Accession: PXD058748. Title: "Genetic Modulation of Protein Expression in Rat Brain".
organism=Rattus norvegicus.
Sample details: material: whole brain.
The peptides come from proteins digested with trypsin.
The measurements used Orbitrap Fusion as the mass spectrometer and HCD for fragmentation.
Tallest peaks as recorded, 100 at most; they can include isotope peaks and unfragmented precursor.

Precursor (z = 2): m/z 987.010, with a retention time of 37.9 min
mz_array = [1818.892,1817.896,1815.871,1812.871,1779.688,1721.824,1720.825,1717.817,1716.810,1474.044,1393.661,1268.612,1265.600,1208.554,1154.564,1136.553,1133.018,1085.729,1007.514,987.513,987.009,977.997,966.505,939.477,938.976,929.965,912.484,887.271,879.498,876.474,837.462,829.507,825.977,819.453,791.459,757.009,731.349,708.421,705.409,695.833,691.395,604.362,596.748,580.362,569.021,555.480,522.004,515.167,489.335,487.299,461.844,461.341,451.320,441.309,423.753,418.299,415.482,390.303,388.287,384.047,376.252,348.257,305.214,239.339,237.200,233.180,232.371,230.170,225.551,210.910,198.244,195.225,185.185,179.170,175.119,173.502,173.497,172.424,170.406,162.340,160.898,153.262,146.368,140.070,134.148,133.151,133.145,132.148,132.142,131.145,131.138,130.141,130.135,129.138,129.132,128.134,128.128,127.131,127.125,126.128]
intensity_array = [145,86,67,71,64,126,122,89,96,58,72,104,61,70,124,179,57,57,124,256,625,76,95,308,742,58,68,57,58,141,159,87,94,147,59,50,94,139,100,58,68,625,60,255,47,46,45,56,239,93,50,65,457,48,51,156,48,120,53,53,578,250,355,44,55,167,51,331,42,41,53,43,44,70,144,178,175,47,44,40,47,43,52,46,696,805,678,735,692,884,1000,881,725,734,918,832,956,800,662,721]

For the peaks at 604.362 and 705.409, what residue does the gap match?
The observed gap, 101.047, agrees with the residue mass of threonine (T), 101.048.

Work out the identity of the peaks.
reporter ion 131.138, reporter ion 128.128, reporter ion 129.132, reporter ion 131.145, reporter ion 130.141, reporter ion 128.134, reporter ion 133.151, reporter ion 127.131, reporter ion 132.148, reporter ion 129.138, reporter ion 130.135, reporter ion 126.128, reporter ion 134.148, reporter ion 132.142, reporter ion 133.145, reporter ion 127.125, b3 604.362, parent^2 987.009, b1 376.252, y1 451.320, cleaved tag 305.214, parent^2 isotope 987.513, y2 580.362, a1 348.257, b2 489.335, b8 1136.553, y4 837.462, b5 819.453, b6 876.474, y3 708.421, y7 1154.564, b7 1007.514, y8 1268.612, b4 705.409, y5 966.505, parent-H2O^2 977.997, b10 1393.661, y3-NH3 691.395, a2 461.341, b9 1265.600, a5 791.459

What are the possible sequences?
{"[TMTpro]-AIDTNGMEEQEK[TMTpro]": 0.99}

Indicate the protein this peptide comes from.
EFR3 homolog A (Efr3a, A0ABK0LXL3), residues 759 to 770.